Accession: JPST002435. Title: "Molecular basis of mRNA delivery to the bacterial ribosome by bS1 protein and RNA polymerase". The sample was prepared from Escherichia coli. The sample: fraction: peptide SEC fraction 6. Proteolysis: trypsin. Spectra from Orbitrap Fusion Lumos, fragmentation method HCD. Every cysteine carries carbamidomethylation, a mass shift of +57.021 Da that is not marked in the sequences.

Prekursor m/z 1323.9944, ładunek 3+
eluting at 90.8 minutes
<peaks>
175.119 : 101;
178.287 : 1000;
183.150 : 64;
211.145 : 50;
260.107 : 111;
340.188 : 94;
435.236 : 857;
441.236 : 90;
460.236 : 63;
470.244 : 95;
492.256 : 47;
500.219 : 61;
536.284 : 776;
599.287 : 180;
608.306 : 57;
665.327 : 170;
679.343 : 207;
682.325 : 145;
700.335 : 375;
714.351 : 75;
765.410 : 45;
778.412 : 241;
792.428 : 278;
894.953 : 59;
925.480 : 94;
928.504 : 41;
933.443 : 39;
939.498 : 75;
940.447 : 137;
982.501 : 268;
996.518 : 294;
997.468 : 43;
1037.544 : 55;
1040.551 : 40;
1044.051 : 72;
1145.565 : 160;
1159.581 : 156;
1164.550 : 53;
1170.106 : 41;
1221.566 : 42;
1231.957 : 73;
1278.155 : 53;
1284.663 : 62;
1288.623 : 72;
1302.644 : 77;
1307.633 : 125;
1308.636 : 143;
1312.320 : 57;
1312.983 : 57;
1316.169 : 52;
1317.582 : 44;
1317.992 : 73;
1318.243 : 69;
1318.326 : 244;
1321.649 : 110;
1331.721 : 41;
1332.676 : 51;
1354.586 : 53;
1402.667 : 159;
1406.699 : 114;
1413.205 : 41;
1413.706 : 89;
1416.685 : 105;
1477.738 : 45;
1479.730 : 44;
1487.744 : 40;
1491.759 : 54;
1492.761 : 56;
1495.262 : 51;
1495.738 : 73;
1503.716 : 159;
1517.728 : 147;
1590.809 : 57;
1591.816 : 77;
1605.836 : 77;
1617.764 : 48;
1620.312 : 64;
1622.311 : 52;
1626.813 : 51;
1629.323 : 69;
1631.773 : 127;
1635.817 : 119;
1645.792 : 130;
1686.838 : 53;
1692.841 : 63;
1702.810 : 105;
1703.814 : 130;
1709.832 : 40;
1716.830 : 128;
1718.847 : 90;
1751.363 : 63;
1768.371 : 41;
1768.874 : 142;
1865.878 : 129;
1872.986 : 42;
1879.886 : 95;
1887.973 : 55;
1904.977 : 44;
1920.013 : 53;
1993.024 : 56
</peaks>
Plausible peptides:
- VCPIETPE(+14.02)GPNIGLINSLSVYAQTNE(+14.02)YGFLETPYR	tentative
- VCPIETPE(+14.02)GPNIGLINSLSVYAQTNEYGFLE(+14.02)TPYR	doubtful
Positional isomers that this scan does not fully resolve.
Protein: DNA-directed RNA polymerase subunit beta (rpoB, P0A8V4)
Position in protein: 558-592
Neutral mass: 3968.961 Da
Matched peaks, taking the likeliest candidate: 435.236 = y3, 536.284 = y4, 700.335 = b6, 982.501 = y8, 1318.326 = p-NH3^3, 778.412 = y6, 599.287 = b5, 665.327 = y5, 1145.565 = y9, 1503.716 = y12, 1402.667 = y11, 682.325 = b6-H2O, 940.447 = b8, 1703.814 = y14 iso1, 1865.878 = y15, 1631.773 = y13, 1635.817 = y29^2, 260.107 = b2, 1321.649 = b12, 1702.810 = y14, 175.119 = y1, 470.244 = b4, 340.188 = int(PIE), 925.480 = y7, 441.236 = int(PIET), 1317.992 = p-H2O^3, 1288.623 = y10, 183.150 = int(PI-CO), 500.219 = int(CPIE), 1492.761 = b14 iso1, 1491.759 = b14, 1316.169 = y23-H2O^2, 1626.813 = y29-H2O^2, 211.145 = int(PI), 997.468 = b9, 933.443 = y15^2